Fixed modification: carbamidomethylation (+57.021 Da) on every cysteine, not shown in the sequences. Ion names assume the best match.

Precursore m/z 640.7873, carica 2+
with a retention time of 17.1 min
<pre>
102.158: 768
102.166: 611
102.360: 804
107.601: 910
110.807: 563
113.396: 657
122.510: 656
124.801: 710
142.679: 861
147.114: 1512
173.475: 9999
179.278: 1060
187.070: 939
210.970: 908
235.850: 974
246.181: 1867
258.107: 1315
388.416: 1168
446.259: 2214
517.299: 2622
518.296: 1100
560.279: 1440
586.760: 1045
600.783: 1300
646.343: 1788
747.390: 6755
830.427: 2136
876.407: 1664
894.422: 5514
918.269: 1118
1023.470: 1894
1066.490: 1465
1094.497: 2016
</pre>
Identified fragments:
y1	147.114
y2	246.181
y4	446.259
y5	517.299
y6	646.343
y7	747.390
y8	894.422
y9	1023.470
y10	1094.497
b2	187.070
b3	258.107
y8-CH4SO	830.427
y8-H2O	876.407
What it could be:
- ADAEM(ox)TEAAEVK (99%)
Molecular formula: C51H85N13O23S
Calculated monoisotopic mass: 1279.5602 Da
Precursor error: -0.1 ppm
Intensity explained: 53%
Cleavages seen: 9 of 11
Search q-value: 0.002
Protein match: Nucleolar protein 58 (nop58, B6JWG8)
Observed mass: 1279.560 Da
Residues the ladder does not order: A1-D2, A9-E10

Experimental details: Source species: Schizosaccharomyces japonicus. The study asks which proteins stably or transiently associate with the nuclear poly(A)-binding protein Pab2 in fission yeast Schizosaccharomyces japonicus, as part of work on Pab2's role in centromeric heterochromatin. Biotinylated proteins from a strain expressing Pab2-TurboID were compared with those from the untagged parental strain. Recorded for this sample: material: vegetative cells; genotype: parental strain (untagged); treatment: no bait (parental control); extract: streptavidin enrichment of biotinylated proteins. Protease: trypsin. Acquisition details: instrument Orbitrap Fusion, fragmentation HCD.